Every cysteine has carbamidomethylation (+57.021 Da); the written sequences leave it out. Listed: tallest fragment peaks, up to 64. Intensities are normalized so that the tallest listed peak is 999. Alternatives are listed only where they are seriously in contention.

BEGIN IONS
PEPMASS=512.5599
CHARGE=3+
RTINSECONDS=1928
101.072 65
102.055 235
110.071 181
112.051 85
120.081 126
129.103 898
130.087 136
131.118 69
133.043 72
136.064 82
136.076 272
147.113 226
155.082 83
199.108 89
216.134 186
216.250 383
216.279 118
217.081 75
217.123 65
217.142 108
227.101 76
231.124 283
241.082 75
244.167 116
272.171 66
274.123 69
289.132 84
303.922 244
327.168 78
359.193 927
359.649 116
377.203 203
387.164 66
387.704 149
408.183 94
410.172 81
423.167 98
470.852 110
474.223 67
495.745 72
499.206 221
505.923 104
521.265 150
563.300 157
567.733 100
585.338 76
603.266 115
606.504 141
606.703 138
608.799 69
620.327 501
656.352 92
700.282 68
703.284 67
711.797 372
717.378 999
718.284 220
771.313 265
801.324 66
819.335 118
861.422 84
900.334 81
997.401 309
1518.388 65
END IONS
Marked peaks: 771.313 y6 | 997.401 y8 | 499.206 y8++ | 567.733 y9++ | 711.797 y11++ | 274.123 b2 | 703.284 y11-NH3++ | 521.265 b4-H2O | 102.055 Imm-E | 110.071 Imm-H | 120.081 Imm-F | 133.043 Imm-C(cam)
First choice: ICKHPESN[Deamidated]FCSR
Chance of being right: 0.90
Monoisotopic mass: 1534.6657 Da
Mass error: -5.1 ppm
Share of listed intensity explained: 19%
Bonds covered: 5 of 11
Protein match: Alcohol dehydrogenase 1 (Adh1, P00329)
Location: 103-114
Protein's organism: Mus musculus
Precursor neutral mass: 1534.658 Da
Order not fixed by the main ion series: P5-E6, S7-R12

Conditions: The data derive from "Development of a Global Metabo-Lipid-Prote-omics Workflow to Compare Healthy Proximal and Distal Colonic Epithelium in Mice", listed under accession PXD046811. Derived from Mus musculus. Experimental condition: genotype: wild type; health: healthy. For digestion, trypsin was used. The instrument in this experiment was Q Exactive HF-X; ions were fragmented by HCD.